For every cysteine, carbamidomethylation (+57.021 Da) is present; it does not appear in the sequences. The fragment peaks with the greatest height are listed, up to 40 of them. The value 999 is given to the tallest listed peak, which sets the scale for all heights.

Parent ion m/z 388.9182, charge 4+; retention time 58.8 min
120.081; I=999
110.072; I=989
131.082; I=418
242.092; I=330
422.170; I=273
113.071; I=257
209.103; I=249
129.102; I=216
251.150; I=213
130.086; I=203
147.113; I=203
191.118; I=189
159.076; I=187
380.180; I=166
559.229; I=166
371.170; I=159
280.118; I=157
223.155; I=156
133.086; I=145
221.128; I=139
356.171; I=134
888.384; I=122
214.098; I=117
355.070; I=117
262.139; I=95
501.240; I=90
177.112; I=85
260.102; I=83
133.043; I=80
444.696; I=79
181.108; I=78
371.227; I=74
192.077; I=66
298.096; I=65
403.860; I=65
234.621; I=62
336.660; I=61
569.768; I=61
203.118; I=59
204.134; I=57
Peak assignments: -
Likeliest peptide: no reliable match
Measured neutral mass: 1551.644 Da

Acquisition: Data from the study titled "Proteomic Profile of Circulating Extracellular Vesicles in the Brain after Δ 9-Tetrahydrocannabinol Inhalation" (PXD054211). In terms of species, the sample is from Rattus norvegicus. Digestion of the proteins employed trypsin. Instrument used: Q Exactive HF-X.